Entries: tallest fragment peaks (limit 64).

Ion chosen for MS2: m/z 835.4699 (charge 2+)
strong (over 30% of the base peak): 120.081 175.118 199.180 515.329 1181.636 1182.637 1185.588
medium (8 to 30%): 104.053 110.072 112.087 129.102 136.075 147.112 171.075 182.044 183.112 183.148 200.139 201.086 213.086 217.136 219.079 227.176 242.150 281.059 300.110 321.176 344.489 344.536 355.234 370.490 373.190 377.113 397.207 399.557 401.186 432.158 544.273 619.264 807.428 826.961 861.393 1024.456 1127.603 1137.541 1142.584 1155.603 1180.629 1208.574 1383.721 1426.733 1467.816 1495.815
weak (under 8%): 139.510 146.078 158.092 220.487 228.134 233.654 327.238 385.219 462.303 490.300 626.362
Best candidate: unknown

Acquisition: Sample conditions: material: cell-free expression reaction (PURE system); time: 16 h at 37 °C; extract: tryptic digest. The peptides come from proteins digested with trypsin. Data were collected on Q Exactive.